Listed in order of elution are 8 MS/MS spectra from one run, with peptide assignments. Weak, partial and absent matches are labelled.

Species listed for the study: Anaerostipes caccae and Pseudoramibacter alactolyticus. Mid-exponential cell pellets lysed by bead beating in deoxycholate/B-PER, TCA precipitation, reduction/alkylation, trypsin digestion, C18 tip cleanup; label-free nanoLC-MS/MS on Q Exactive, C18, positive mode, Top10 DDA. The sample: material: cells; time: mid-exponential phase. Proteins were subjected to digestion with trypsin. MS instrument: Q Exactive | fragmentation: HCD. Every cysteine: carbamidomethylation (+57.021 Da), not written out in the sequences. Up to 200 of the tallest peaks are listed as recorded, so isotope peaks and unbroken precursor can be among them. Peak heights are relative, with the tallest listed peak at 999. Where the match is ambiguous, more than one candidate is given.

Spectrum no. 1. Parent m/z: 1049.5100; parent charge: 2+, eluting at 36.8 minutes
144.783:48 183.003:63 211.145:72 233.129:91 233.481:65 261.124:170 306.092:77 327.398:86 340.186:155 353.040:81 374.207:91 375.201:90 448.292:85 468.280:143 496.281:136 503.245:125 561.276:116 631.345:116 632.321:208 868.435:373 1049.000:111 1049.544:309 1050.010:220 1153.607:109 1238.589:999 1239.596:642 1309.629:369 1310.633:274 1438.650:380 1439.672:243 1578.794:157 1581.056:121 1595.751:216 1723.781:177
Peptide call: YPLEGVEAPSADHVAWAER via the M+1 peak
Conf.: very high
Also possible: none
Fragment ions: 375.201: y3 | 561.276: y4 | 632.321: y5 | 868.435: y7 | 1238.589: y11 | 1309.629: y12 | 1438.650: y13 | 1723.781: y16 | 261.124: b2 | 374.207: b3 | 503.245: b4 | 233.129: a2 | 1049.000: prec^2 | 211.145: int. PL | 340.186: int. PLE | 1239.596: y11 iso1 | 1310.633: y12 iso1

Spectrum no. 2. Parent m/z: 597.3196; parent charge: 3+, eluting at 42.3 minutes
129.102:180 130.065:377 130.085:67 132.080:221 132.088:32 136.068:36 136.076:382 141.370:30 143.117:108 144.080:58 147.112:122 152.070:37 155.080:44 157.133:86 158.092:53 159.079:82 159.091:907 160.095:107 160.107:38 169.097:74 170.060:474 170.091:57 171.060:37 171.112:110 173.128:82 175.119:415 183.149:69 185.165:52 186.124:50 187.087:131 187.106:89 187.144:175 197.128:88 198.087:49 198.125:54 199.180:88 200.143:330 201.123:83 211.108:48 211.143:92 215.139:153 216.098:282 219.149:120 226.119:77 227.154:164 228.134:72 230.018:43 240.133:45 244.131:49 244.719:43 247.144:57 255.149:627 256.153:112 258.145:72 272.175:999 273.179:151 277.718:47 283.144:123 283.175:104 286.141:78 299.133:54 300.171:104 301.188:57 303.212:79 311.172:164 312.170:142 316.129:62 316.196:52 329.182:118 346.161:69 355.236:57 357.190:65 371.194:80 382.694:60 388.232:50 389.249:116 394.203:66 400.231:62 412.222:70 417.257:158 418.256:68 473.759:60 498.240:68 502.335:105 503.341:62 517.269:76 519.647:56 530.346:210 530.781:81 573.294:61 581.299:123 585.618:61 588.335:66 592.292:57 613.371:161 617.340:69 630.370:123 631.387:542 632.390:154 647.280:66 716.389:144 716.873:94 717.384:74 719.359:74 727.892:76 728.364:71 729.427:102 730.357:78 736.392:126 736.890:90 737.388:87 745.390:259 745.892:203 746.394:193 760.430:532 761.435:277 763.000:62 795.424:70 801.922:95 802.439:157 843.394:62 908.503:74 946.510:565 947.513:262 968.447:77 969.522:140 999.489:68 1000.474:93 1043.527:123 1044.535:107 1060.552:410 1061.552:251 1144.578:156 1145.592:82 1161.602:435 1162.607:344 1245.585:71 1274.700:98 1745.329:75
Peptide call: WLGGTLTNWETINKR via the M+1 peak
Conf.: very high
Also possible: none
Fragment ions: 175.119: y1 | 303.212: y2 | 417.257: y3 | 530.346: y4 | 631.387: y5 | 316.196: y5^2 | 760.430: y6 | 946.510: y7 | 473.759: y7^2 | 1060.552: y8 | 530.781: y8^2 | 1161.602: y9 | 581.299: y9^2 | 1274.700: y10 | 716.873: y12^2 | 745.390: y13^2 | 801.922: y14^2 | 300.171: b2 | 357.190: b3 | 158.092: y1-NH3 | 400.231: y3-NH3 | 613.371: y5-H2O | 1043.527: y8-NH3 | 1144.578: y9-NH3 | 736.392: y13-H2O^2 | 272.175: a2 | 143.117: int. LG-CO | 171.112: int. LG | 187.144: int. TL-CO | 197.128: int. TL-H2O | 198.087: int. TN-H2O | 215.139: int. TL | 216.098: int. TN | 228.134: int. IN | 311.172: int. LTN-H2O | 316.129: int. WE | 329.182: int. LTN | 159.091: imm(W) | 160.095: imm(W) iso1 | 273.179: a2 iso1 | 632.390: y5 iso1 | 736.890: y13-H2O^2 iso1 | 737.388: y13-H2O^2 iso2 | 745.892: y13^2 iso1 | 746.394: y13^2 iso2 | 761.435: y6 iso1 | 947.513: y7 iso1 | 1044.535: y8-NH3 iso1 | 1061.552: y8 iso1 | 1162.607: y9 iso1

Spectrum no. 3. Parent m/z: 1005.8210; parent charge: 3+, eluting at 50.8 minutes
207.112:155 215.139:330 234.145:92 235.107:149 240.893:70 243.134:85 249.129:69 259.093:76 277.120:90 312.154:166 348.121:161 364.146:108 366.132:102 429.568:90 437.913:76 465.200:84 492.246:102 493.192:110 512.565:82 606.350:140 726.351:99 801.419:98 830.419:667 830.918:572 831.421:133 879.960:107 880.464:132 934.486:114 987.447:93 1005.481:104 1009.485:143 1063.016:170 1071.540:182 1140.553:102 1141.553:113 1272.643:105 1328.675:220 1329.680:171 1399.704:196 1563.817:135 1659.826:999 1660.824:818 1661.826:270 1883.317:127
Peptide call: ELSFEEGVDSYVPYAGSLHDNVTGTLSK via the M+1 peak
Conf.: high
Also possible: none
Fragment ions: 234.145: y2 | 606.350: y6 | 934.486: y9 | 1071.540: y10 | 1328.675: y13 | 1399.704: y14 | 1659.826: y16 | 830.419: y16^2 | 879.960: y17^2 | 1140.553: y22^2 | 243.134: b2 | 312.154: b3-H2O | 215.139: a2 | 1005.481: prec^3 | 207.112: int. SF-CO | 235.107: int. SF | 259.093: int. EE | 277.120: int. FE | 348.121: int. DSY-H2O | 366.132: int. DSY | 465.200: int. VDSY | 493.192: int. SFEE | 830.918: y16^2 iso1 | 831.421: y16^2 iso2 | 880.464: y17^2 iso1 | 1329.680: y13 iso1 | 1660.824: y16 iso1 | 1661.826: y16 iso2

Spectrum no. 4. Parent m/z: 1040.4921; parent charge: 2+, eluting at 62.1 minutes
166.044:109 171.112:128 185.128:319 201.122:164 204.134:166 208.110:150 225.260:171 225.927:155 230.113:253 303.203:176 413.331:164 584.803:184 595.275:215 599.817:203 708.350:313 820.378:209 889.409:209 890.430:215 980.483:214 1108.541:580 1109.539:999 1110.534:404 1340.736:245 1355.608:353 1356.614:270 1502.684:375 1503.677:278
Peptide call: LAYTQFDMPMTAIEDFGK via the M+2 peak
Conf.: high
Also possible: none
Fragment ions: 204.134: y2 | 595.275: y5 | 708.350: y6 | 1108.541: y10 | 185.128: b2 | 1109.539: y10 iso1 | 1110.534: y10 iso2

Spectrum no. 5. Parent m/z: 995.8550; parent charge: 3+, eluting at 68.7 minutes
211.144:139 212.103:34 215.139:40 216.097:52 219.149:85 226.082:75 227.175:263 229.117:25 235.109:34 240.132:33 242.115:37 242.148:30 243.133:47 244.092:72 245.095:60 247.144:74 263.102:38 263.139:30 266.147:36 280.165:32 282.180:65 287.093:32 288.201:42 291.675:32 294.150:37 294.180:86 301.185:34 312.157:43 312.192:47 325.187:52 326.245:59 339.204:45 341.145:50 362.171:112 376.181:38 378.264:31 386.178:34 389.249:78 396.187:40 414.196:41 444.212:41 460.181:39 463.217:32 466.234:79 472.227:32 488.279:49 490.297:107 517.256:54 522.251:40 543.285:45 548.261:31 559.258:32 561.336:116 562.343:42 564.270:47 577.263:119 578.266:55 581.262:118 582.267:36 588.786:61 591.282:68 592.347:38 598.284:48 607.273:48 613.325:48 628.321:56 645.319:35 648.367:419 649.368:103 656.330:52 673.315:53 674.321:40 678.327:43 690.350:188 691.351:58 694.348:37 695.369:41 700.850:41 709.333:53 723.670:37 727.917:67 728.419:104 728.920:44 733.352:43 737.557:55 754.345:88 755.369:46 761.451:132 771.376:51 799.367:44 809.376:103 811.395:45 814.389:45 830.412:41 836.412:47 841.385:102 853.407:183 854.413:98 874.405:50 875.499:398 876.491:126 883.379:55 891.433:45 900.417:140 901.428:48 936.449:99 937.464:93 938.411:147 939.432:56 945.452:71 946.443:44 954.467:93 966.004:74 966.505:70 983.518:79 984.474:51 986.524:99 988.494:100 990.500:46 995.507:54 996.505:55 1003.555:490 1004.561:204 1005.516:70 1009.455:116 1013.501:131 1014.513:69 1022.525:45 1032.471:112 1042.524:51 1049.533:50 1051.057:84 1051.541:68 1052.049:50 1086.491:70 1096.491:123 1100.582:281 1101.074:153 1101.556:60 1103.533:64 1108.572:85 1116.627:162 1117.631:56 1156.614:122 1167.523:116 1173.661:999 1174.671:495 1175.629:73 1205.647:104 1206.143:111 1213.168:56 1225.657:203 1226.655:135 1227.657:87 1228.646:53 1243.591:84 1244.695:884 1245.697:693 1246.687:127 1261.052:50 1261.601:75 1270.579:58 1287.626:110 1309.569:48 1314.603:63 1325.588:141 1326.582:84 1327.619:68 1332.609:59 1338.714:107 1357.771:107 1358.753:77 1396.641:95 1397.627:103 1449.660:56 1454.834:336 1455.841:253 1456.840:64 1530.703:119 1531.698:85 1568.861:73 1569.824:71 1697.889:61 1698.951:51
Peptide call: VFDSQLYTYGIENPIAGLQNLSATTLR via the M+1 peak
Conf.: very high
Also possible: none
Fragment ions: 288.201: y2 | 389.249: y3 | 490.297: y4 | 561.336: y5 | 648.367: y6 | 761.451: y7 | 875.499: y8 | 1003.555: y9 | 1116.627: y10 | 1173.661: y11 | 1244.695: y12 | 1357.771: y13 | 1454.834: y14 | 727.917: y14^2 | 1568.861: y15 | 1697.889: y16 | 247.144: b2 | 362.171: b3 | 577.263: b5 | 690.350: b6 | 853.407: b7 | 954.467: b8 | 1287.626: b11 | 1530.703: b13 | 986.524: y9-NH3 | 1156.614: y11-NH3 | 559.258: b5-H2O | 673.315: b6-NH3 | 936.449: b8-H2O | 1270.579: b11-NH3 | 219.149: a2 | 211.144: int. PI | 212.103: int. NP | 215.139: int. TL | 216.097: int. SQ | 226.082: int. EN-H2O | 235.109: int. FD-CO | 242.148: int. QL | 243.133: int. IE | 244.092: int. EN | 263.102: int. FD | 282.180: int. PIA | 325.187: int. NPI | 339.204: int. PIAG | 341.145: int. ENP | 414.196: int. GIEN | 444.212: int. DSQL | 463.217: int. YGIE | 562.343: y5 iso1 | 578.266: b5 iso1 | 649.368: y6 iso1 | 674.321: b6-NH3 iso1 | 691.351: b6 iso1 | 728.419: y14^2 iso1 | 728.920: y14^2 iso2 | 854.413: b7 iso1 | 1004.561: y9 iso1 | 1117.631: y10 iso1 | 1174.671: y11 iso1 | 1245.697: y12 iso1 | 1455.841: y14 iso1 | 1456.840: y14 iso2 | 1531.698: b13 iso1

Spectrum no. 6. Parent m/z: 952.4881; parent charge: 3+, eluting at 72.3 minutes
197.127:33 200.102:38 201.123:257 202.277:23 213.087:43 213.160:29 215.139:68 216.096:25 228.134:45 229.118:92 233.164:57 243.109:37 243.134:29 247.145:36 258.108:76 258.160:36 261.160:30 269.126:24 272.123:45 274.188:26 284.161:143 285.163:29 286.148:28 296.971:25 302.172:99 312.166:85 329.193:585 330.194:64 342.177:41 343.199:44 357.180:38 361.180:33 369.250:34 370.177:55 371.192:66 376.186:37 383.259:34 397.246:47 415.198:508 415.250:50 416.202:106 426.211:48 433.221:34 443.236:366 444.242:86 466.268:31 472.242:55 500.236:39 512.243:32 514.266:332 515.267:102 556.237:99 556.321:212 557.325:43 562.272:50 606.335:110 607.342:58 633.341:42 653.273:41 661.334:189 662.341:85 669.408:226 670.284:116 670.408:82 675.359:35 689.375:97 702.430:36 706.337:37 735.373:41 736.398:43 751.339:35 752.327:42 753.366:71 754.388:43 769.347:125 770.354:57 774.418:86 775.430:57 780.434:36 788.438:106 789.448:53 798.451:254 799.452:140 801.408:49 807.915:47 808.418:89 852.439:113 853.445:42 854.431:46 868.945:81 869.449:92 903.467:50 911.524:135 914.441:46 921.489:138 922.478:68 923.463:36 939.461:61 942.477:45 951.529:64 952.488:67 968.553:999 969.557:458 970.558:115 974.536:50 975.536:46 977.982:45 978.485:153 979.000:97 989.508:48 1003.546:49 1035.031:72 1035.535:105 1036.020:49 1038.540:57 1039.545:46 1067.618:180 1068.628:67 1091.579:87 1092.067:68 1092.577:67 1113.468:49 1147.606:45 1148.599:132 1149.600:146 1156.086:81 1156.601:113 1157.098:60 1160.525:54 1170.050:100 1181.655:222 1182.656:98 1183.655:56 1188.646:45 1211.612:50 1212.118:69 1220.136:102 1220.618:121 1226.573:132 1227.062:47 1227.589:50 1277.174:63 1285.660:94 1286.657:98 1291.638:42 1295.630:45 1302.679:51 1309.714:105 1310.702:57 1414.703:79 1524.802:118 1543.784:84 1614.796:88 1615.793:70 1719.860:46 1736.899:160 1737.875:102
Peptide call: DLWVFIETNPDGSAQNVGLELLNPGR via the M+1 peak
Conf.: very high
Also possible: none
Fragment ions: 329.193: y3 | 443.236: y4 | 556.321: y5 | 669.408: y6 | 798.451: y7 | 911.524: y8 | 968.553: y9 | 1067.618: y10 | 1181.655: y11 | 1309.714: y12 | 1524.802: y15 | 1736.899: y17 | 868.945: y17^2 | 1220.618: y23^2 | 229.118: b2 | 415.198: b3 | 514.266: b4 | 661.334: b5 | 774.418: b6 | 903.467: b7 | 312.166: y3-NH3 | 426.211: y4-NH3 | 780.434: y7-H2O | 754.388: y15-NH3^2 | 1719.860: y17-NH3 | 1211.612: y23-H2O^2 | 201.123: a2 | 633.341: a5 | 200.102: int. AQ | 213.087: int. PD | 215.139: int. IE-CO | 216.096: int. TN | 228.134: int. LN | 233.164: int. FI-CO | 243.109: int. QN | 243.134: int. IE | 247.145: int. VF | 261.160: int. FI | 269.126: int. NPG | 342.177: int. QNV | 433.221: int. WVF | 556.237: int. PDGSAQ | 330.194: y3 iso1 | 416.202: b3 iso1 | 444.242: y4 iso1 | 515.267: b4 iso1 | 557.325: y5 iso1 | 662.341: b5 iso1 | 670.408: y6 iso1 | 799.452: y7 iso1 | 869.449: y17^2 iso1 | 969.557: y9 iso1 | 970.558: y9 iso2 | 1068.628: y10 iso1 | 1182.656: y11 iso1 | 1183.655: y11 iso2 | 1212.118: y23-H2O^2 iso1

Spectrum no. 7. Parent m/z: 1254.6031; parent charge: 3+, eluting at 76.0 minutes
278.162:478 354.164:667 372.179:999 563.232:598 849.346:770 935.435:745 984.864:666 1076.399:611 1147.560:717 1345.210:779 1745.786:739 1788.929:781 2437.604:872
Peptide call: EIEIYSEADPSDLPWGKLDVDVVLECTGFFTSK via the M+2 peak
Conf.: low
Also possible: none
Fragment ions: 372.179: b3 | 935.435: b8 | 1745.786: b15 | 354.164: b3-H2O

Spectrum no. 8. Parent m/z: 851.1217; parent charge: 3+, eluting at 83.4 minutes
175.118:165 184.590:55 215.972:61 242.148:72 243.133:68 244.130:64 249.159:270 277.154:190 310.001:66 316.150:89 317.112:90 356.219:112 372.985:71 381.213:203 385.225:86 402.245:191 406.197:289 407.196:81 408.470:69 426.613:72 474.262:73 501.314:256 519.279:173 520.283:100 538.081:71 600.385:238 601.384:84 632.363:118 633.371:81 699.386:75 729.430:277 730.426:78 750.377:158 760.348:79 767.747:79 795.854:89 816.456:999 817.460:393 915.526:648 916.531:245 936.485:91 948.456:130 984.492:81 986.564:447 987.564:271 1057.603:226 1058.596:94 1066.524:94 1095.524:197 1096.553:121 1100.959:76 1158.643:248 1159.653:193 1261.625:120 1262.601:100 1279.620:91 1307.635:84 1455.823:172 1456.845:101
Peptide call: YLELLSNDFPSITAAVSEVVNLR via the M+1 peak
Conf.: very high
Also possible: none
Fragment ions: 175.118: y1 | 402.245: y3 | 501.314: y4 | 600.385: y5 | 729.430: y6 | 816.456: y7 | 915.526: y8 | 986.564: y9 | 1057.603: y10 | 1158.643: y11 | 1455.823: y14 | 277.154: b2 | 406.197: b3 | 519.279: b4 | 632.363: b5 | 948.456: b8 | 1095.524: b9 | 1279.620: b11 | 385.225: y3-NH3 | 1261.625: b11-H2O | 1262.601: b11-NH3 | 249.159: a2 | 242.148: int. AAV | 243.133: int. LE | 244.130: int. TAA | 316.150: int. VSE | 317.112: int. SND | 356.219: int. LEL | 407.196: b3 iso1 | 520.283: b4 iso1 | 601.384: y5 iso1 | 633.371: b5 iso1 | 730.426: y6 iso1 | 817.460: y7 iso1 | 916.531: y8 iso1 | 987.564: y9 iso1 | 1159.653: y11 iso1